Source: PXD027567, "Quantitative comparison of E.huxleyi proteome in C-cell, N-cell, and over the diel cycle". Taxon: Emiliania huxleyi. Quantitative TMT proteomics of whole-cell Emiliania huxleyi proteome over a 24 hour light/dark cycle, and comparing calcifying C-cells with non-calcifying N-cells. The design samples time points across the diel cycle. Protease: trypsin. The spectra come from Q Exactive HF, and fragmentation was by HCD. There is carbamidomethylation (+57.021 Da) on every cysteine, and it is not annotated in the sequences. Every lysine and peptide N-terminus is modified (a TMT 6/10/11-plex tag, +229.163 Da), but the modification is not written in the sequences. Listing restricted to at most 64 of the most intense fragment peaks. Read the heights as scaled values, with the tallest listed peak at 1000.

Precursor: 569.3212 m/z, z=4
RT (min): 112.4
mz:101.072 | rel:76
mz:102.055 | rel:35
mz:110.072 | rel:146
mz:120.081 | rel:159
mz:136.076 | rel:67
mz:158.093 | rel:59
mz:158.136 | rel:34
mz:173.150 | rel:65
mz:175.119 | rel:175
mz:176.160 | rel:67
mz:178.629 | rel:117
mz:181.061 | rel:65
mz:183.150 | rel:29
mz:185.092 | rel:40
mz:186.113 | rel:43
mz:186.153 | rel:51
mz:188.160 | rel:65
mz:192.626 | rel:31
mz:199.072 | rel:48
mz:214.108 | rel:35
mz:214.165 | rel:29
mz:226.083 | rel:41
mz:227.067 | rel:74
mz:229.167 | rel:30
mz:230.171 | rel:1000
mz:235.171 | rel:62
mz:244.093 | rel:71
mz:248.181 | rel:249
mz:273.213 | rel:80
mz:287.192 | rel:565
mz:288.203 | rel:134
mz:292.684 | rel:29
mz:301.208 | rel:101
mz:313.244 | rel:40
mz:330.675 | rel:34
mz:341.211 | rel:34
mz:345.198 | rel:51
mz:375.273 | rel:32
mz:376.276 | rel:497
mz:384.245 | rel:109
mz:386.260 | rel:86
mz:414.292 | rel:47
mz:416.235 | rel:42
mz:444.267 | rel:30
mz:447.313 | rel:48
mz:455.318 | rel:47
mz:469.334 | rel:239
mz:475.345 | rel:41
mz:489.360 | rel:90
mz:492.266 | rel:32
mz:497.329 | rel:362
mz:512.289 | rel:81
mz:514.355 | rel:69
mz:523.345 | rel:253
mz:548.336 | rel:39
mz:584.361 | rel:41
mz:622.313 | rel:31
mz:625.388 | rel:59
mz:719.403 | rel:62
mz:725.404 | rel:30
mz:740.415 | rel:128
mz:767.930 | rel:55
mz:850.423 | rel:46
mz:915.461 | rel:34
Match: GPLQDPPKEESDFK
Reliability: confident
Modifications: only the fixed ones | Molecular formula: C94[13C]12H167N20[15N]3O31 | Share of listed intensity explained: 57%
Ions assigned: immonium Q at 101.072, immonium E at 102.055, immonium F at 120.081, cleaved tag at 230.171, b1 at 287.192, y1 at 376.276, b2 at 384.245, a3 at 469.334, b3 at 497.329, y9+++ at 512.289, y2 at 523.345, int PKE at 584.361, b4 at 625.388, y8++ at 719.403, y4 at 725.404, b5 at 740.415, y9++ at 767.930, int PKEESD at 915.461